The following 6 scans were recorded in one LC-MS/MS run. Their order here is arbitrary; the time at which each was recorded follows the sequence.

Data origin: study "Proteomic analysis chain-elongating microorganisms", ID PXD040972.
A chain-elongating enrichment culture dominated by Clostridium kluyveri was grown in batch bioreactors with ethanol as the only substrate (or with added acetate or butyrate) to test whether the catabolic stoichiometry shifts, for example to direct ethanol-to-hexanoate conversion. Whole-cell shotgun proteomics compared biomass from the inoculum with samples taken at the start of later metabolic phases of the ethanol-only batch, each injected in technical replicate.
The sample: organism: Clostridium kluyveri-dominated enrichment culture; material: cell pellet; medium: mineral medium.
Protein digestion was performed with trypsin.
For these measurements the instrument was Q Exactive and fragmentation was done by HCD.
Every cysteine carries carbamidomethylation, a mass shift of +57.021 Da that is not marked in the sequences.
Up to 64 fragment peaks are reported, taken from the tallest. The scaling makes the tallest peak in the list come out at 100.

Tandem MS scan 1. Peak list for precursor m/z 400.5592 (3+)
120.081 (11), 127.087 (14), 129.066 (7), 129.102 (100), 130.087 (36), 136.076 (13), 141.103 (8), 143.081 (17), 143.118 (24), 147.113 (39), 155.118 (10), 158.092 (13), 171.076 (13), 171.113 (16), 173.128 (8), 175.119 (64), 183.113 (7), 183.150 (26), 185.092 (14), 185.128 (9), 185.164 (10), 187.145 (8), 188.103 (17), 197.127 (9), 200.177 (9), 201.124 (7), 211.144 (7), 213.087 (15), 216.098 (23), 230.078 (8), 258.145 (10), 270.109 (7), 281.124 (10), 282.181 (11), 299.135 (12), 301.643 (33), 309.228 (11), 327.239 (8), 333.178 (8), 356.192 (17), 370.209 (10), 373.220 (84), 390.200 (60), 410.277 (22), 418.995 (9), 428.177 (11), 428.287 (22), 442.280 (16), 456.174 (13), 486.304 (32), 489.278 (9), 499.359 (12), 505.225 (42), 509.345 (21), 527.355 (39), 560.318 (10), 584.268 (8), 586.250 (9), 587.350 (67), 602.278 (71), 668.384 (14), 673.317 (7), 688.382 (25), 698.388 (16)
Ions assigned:
y1-18 129.102
y6 602.278
y4 390.200
y5 505.225
b5 527.355
y1 147.113
y1-17 130.087
y6^2 301.643
b4-18 410.277
b4 428.287
b5-18 509.345
internal PDGGE 456.174
a5 499.359
b3-18 309.228
y2-18 258.145
b3-18^2 155.118
a2 200.177
y3 333.178
internal DGG 230.078
b3 327.239
y6-18 584.268
y7 673.317
b2-17 211.144
internal PDG 270.109
Rank 1: KVVTVAPDGGEK
Posterior probability: 99%
Eluted at 12.2 min

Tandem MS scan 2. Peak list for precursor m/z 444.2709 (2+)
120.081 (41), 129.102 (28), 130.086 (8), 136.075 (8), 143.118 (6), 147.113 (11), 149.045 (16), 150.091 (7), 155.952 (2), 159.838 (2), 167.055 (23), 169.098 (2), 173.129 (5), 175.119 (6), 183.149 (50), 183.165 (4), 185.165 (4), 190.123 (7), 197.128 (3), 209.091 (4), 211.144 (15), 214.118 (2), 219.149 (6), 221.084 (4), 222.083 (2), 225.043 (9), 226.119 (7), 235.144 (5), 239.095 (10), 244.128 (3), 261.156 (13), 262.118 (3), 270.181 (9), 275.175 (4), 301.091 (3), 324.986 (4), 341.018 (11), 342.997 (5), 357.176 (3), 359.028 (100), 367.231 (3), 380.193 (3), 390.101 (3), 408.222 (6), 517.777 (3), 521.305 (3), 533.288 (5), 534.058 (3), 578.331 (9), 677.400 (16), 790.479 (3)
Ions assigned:
a2 183.149
immonium F 120.081
y1-18 129.102
y6 677.400
b2 211.144
y2 261.156
y1 147.113
internal IVG 270.181
y5 578.331
y1-17 130.086
y3 408.222
y2-17 244.128
y7 790.479
y4 521.305
b4 367.231
Rank 1: PIVGLFNK
Posterior probability: 99%
Eluted at 63.2 min

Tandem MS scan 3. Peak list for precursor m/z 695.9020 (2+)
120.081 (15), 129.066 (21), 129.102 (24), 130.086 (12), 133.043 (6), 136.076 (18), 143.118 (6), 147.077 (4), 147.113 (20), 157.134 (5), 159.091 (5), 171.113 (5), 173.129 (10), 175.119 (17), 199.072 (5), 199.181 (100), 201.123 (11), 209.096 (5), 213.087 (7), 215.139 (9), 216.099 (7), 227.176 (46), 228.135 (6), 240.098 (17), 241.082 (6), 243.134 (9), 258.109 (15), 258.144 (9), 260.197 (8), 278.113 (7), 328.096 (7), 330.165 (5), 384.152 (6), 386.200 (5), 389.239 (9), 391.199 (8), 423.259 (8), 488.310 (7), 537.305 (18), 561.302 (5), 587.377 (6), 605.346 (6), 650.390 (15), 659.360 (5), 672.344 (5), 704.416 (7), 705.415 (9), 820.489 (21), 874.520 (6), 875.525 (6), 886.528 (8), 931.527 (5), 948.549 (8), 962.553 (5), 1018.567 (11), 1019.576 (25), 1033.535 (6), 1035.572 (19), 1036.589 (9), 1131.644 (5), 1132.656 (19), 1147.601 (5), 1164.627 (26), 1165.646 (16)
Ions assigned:
a2 199.181
b2 227.176
y10 1164.627
y1-18 129.102
y7 820.489
y1 147.113
y9 1035.572
immonium Y 136.076
y4 537.305
y5 650.390
y1-17 130.086
y9-17 1018.567
internal IE-28 215.139
internal IE 243.134
internal INY 391.199
y2 260.197
y8 948.549
y3 423.259
internal SQ 216.099
internal NY 278.113
internal GL-28 143.118
internal IN 228.135
internal IES 330.165
internal SQGL 386.200
y8-17 931.527
internal GL 171.113
y10-17 1147.601
Rank 1: IIESQGLINYIK
Posterior probability: 99%
Eluted at 90.5 min

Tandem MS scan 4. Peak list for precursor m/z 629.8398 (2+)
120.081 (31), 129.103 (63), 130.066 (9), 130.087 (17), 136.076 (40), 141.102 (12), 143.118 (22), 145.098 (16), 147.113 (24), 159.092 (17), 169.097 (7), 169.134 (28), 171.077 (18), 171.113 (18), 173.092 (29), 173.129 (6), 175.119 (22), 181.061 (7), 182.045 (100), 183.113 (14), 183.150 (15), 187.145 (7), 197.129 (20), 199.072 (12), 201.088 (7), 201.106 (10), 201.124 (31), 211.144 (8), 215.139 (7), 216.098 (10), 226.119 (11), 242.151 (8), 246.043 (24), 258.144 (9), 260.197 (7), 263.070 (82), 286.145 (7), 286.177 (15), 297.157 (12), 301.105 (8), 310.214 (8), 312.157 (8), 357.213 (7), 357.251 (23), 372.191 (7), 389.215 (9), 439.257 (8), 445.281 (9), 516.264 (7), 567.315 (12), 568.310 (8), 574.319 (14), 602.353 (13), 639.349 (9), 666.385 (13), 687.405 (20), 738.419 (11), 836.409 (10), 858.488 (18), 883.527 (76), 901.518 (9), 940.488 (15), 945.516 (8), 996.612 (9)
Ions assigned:
b2 263.070
y8 883.527
y1-18 129.103
y2-17 201.124
y1 147.113
y6 687.405
y1-17 130.087
y5 574.319
internal PVLEQV 666.385
b2-64 199.072
internal PVLEQ 567.315
y9 996.612
y4 445.281
internal PVLE 439.257
internal LPV 310.214
b3-64 312.157
Rank 1: DM(+15.99)LPVLEQVAK
Posterior probability: 99%
Eluted at 74.6 min

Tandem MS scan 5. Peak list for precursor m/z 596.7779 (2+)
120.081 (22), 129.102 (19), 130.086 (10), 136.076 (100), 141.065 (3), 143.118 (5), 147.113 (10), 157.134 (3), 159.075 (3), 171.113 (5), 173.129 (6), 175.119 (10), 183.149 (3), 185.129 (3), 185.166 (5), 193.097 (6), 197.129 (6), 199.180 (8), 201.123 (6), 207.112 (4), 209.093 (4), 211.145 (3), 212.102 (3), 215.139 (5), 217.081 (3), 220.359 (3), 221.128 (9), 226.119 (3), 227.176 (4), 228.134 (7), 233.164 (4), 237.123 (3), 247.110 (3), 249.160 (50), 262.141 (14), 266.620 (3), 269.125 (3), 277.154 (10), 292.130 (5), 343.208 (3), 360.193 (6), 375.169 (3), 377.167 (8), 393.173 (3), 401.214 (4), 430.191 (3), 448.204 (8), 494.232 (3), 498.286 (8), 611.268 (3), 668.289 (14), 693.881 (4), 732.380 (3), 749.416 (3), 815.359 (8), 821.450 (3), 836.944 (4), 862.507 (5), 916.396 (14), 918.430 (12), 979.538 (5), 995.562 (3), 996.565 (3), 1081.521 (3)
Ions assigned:
immonium Y 136.076
a2 249.160
immonium F 120.081
y1-18 129.102
y6 668.289
y8 916.396
y2 262.141
y1 147.113
y1-17 130.086
b2 277.154
y4 448.204
y7 815.359
y3 377.167
internal LT-18 197.129
b3-18 360.193
internal GYA 292.130
internal LT 215.139
y5 611.268
y4-18 430.191
Rank 1: YLTFGYADDK
Posterior probability: 99%
Eluted at 68.8 min

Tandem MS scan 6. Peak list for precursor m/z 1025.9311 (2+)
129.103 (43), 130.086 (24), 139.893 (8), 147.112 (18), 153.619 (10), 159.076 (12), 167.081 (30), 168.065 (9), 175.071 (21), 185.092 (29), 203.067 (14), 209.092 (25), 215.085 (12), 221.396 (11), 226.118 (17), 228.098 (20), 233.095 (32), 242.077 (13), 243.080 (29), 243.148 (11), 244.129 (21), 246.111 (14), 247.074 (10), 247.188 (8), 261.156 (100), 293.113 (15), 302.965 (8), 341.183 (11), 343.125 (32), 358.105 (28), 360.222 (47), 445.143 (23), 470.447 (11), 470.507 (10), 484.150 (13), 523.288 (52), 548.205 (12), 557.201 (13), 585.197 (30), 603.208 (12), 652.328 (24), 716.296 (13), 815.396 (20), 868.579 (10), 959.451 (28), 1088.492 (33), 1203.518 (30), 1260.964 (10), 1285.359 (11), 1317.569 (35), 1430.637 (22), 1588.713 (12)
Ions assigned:
y2 261.156
y4 523.288
y3 360.222
y1-18 129.103
y11 1317.569
y9 1088.492
a2 233.095
y10 1203.518
b2-18 243.080
y8 959.451
b3-18 358.105
y5 652.328
y1-17 130.086
b4-18 445.143
y12 1430.637
internal DS-28 175.071
y2-17 244.129
internal SGT-18 228.098
y6 815.396
y1 147.112
internal YE 293.113
internal SGT 246.111
internal DS 203.067
b7-18 716.296
y14 1588.713
internal GT 159.076
b6-18 603.208
internal MD 247.074
Rank 1: EMDSGTLNDEGSYEYVNK
Posterior probability: 99%
Eluted at 67.8 min